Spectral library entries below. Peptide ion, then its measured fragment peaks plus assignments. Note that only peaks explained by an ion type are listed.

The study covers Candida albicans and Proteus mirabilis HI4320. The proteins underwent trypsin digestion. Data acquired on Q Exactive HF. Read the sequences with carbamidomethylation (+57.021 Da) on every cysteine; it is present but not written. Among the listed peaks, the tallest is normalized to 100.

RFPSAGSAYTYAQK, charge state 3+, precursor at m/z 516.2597
120.081 21 F immonium
129.102 42 y1-H2O
130.087 30 y1-NH3
136.076 100 Y immonium
147.113 24 y1
257.160 9 y2-H2O
258.144 19 y2-NH3
275.169 11 y2
304.178 15 b2
346.208 19 y3
470.252 12 b4-H2O
488.263 19 b4
610.326 16 y5
616.319 19 b6
685.340 18 b7-H2O
703.356 17 b7
773.381 9 y6
774.391 9 b8
Confidence: 0.99

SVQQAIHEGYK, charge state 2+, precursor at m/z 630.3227
129.102 29 y1-H2O
130.086 14 y1-NH3
136.076 11 Y immonium
147.113 17 y1
159.113 100 a2
187.108 17 b2
228.134 6 int. VQ
239.113 12 int. HE-CO
251.150 5 int. IH
257.125 9 int. QQ
267.110 14 int. HE
315.167 8 b3
322.187 6 int. AIH
324.130 5 int. HEG
328.162 4 int. QQA
367.198 17 y3
451.232 4 int. AIHE
478.230 8 y4-H2O
487.195 5 int. HEGY
496.239 22 y4
514.262 5 b5
528.268 5 y9-H2O++
528.761 6 y9-NH3++
615.290 5 y5-H2O
633.298 37 y5
746.384 12 y6
817.417 20 y7
927.459 5 y8-H2O
928.455 11 y8-NH3
945.483 7 y8
1056.510 10 y9-NH3
1073.543 4 y9
Confidence: 0.99

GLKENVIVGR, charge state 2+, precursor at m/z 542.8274
143.118 38 a2
158.092 12 y1-NH3
171.113 6 b2
175.119 54 y1
185.165 5 int. VI-CO
186.124 6 int. NV-CO
213.159 5 int. VI
214.118 9 int. NV
215.115 11 y2-NH3
216.098 18 int. EN-CO
226.083 4 int. EN-H2O
232.141 17 y2
240.134 13 int. KE-H2O
242.186 4 int. LK
244.094 12 int. EN
258.144 5 int. KE
281.196 5 b3-H2O
314.183 11 y3-NH3
325.150 6 int. ENV-H2O
327.203 8 int. NVI
331.209 21 y3
343.161 17 int. ENV
410.240 10 b4-H2O
428.250 15 b4
444.293 46 y4
457.775 9 y8++
640.377 8 y6-NH3
657.405 76 y6
768.438 11 y7-H2O
786.448 100 y7
914.544 23 y8
Confidence: 0.99

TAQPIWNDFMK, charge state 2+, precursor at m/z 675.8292
120.081 68 F immonium
129.103 31 y1-H2O
130.086 16 y1-NH3
145.097 100 a2
147.113 29 y1
159.091 83 W immonium
173.092 65 b2
183.150 53 int. PI-CO
200.104 14 int. AQ
211.145 28 int. PI
278.154 18 y2
377.148 22 int. NDF
416.156 41 int. WND
425.222 37 y3
540.248 29 y4
626.291 24 int. PIWND
654.293 36 y5
840.375 31 y6
1050.500 37 y8
Confidence: 0.99

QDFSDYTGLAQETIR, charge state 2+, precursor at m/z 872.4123
120.081 88 F immonium
136.076 100 Y immonium
175.119 59 y1
226.082 27 b2-H2O
227.067 13 b2-NH3
244.091 43 b2
374.133 17 b3-NH3
461.166 17 b4-NH3
717.393 25 y6
887.494 31 y8
988.535 26 y9
1151.586 13 y10
1353.673 14 y12
Confidence: 0.99

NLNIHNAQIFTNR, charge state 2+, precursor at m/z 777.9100
120.081 13 F immonium
175.118 30 y1
200.139 76 a2
211.108 26 b2-NH3
223.155 7 int. IH-CO
228.135 100 b2
251.150 12 int. IH
252.107 12 int. HN
289.162 10 y2
314.144 10 int. NAQ
325.151 13 b3-NH3
342.177 61 b3
365.196 7 int. NIH
390.212 13 y3
520.248 7 y4-NH3
537.280 19 y4
650.359 19 y5
689.336 7 b6-NH3
849.458 34 y7
946.481 9 y8-NH3
963.502 67 y8
1100.555 51 y9
1327.706 9 y11
Confidence: 0.99